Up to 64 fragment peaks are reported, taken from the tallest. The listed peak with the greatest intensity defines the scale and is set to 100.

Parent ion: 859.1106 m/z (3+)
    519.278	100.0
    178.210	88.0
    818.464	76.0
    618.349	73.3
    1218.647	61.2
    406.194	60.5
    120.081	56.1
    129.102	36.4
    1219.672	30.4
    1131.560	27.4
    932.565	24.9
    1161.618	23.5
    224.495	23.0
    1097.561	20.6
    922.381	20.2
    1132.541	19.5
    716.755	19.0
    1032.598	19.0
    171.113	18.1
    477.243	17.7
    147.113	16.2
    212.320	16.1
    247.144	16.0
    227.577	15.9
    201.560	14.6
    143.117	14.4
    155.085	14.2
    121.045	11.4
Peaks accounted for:
147.113 → y1 +K
406.194 → y4 +GDS
519.278 → y5 +L
618.349 → y6 +V
818.464 → y8 +SI
1032.598 → y10 +TL
1218.647 → y12 +GE
171.113 → b2 +VA
1097.561 → b10
129.102 → y1-H2O
247.144 → b5-H2O^2
143.117 → a2
Candidates, best first:
  VADKPLTEDQM(ox)IGETLSIVLGDSK	fairly high, 90%
Modifications: oxidation on M11
Calculated mass: 2574.3098 Da
Error: +0.0 ppm
Backbone bonds with an ion: 9 of 23
Source protein: Uncharacterized protein LOC113496851 (LOC113496851, A0A7E5VUK0)
Location: 513-536
Residues whose order the peaks leave open: V1-A2, D3-Q10, M11-I12, G13-E14, T15-L16, S17-I18, G21-S23

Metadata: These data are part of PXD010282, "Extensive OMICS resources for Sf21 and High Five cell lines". Species in the dataset: Spodoptera frugiperda and Trichoplusia ni. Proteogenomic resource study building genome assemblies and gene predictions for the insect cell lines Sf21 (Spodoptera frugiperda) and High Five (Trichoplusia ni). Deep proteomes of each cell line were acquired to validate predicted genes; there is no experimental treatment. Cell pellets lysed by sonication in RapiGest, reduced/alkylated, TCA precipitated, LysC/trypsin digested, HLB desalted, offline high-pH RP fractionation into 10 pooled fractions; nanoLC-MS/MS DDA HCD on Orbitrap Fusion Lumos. Protein digestion was performed with trypsin. Where isotope peaks gave a fragment's charge, it was converted to its singly charged m/z.